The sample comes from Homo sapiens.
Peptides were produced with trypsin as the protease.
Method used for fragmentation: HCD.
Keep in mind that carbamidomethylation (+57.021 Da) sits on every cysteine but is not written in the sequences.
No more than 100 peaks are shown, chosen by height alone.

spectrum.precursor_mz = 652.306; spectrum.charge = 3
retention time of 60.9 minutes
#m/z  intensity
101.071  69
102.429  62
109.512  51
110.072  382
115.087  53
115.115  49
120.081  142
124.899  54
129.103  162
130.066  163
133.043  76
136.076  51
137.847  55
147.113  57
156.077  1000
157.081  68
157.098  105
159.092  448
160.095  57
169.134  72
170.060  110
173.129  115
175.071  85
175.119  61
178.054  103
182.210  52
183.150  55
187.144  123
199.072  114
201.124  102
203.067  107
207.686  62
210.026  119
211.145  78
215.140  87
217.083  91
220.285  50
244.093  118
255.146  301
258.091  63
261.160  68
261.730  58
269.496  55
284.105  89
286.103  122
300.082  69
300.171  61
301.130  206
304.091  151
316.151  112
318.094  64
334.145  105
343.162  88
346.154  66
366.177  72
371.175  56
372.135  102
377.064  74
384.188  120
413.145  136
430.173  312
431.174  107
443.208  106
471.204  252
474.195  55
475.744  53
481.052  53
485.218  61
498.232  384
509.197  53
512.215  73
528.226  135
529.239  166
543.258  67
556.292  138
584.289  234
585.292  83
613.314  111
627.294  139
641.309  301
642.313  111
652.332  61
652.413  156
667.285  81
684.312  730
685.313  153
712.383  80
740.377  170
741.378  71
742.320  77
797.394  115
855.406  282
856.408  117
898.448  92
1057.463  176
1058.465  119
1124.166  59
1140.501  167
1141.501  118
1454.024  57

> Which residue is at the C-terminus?
Histidine, H.

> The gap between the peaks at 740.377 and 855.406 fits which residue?
Difference 115.029, in line with aspartate (D) (residue mass 115.027).

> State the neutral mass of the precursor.
1953.896 Da = 3 × (m/z − 1.00728).

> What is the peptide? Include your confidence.
LPCGGVGVDSDTIWNEVH, probability 0.98

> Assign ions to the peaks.
  156.077 y1 +H
  255.146 y2 +V
  384.188 y3 +E
  498.232 y4 +N
  684.312 y5 +W
  797.394 y6 +I
  898.448 y7 +T
  211.145 b2 +LP
  371.175 b3 +C
  485.218 b5 +GG
  584.289 b6 +V
  641.309 b7 +G
  740.377 b8 +V
  855.406 b9 +D
  1057.463 b11 +SD
  366.177 y3-H2O
  667.285 y5-NH3
  334.145 y5-NH3(2+)
  1140.501 b12-H2O
  183.150 a2
  556.292 a6
  613.314 a7
  712.383 a8
  129.103 int(GV-CO)
  157.098 int(GV)
  175.071 int(DS-CO)
  187.144 int(TI-CO)
  199.072 int(DT-H2O)
  203.067 int(DS)
  215.140 int(TI)
  217.083 int(DT)
  244.093 int(NE)
  258.091 int(PC)
  300.082 int(DSD-H2O)
  300.171 int(IW)
  301.130 int(WN)
  318.094 int(DSD)
  343.162 int(NEV)
  372.135 int(PCGG)
  430.173 int(WNE)
  471.204 int(PCGGV)
  528.226 int(PCGGVG)
  529.239 int(WNEV)
  543.258 int(IWNE)
  110.072 immonium H
  133.043 immonium C(cam)
  159.092 immonium W
  157.081 y1 iso1
  160.095 immonium W iso1
  431.174 int(WNE) iso1
  585.292 b6 iso1
  642.313 b7 iso1
  685.313 y5 iso1
  741.378 b8 iso1
  856.408 b9 iso1
  1058.465 b11 iso1
  1141.501 b12-H2O iso1

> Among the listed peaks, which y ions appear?
y1, y2, y3, y4, y5, y6 and y7.

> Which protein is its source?
Histone deacetylase 4 (HDAC4, P56524), residues 749 to 766.